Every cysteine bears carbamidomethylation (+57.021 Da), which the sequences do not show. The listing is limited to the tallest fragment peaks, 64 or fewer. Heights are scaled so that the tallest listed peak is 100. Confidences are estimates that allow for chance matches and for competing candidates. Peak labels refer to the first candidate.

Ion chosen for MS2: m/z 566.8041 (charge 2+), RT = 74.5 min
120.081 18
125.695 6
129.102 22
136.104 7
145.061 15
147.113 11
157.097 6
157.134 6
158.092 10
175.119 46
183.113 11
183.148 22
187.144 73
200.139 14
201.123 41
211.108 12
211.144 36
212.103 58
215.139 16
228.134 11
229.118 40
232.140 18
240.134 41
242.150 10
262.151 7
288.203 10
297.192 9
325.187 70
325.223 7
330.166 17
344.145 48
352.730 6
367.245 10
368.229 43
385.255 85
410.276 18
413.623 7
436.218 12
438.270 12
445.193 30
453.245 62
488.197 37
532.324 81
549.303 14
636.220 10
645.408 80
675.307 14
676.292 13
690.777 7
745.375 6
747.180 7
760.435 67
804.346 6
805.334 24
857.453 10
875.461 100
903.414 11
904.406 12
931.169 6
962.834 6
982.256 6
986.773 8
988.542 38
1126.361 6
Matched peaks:
ion	m/z
y1	175.119
y2	288.203
y3	385.255
y4	532.324
y5	645.408
y6	760.435
y7	875.461
y8	988.542
b1	145.061
b4	488.197
y1-NH3	158.092
y3-H2O	367.245
y3-NH3	368.229
y7-H2O	857.453
b2-H2O	240.134
int PL-CO	183.148
int LD-CO	201.123
int PL	211.144
int LD	229.118
int LDD	344.145
imm F	120.081
Leading candidate: [Carbamyl]-TLDDLFPLR (prob. 99%)
Molecular formula: C51H81N13O16 | Explained intensity: 56% | Source protein: 5'-3' exoribonuclease 1 (XRN1, Q8IZH2) | Protein positions: 848-856 | Species: Homo sapiens | Measured neutral mass: 1131.594 Da

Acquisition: The sample is from Homo sapiens. Recorded for this sample: clinical group: histologically normal; time: adult; material: CD4+ T cells; extract: basic reversed-phase peptide fractionation; method: basic reversed-phase fractionation, LTQ Orbitrap Elite; fraction: 14. Proteins were cut into peptides with trypsin. The peptide ions were fragmented by HCD.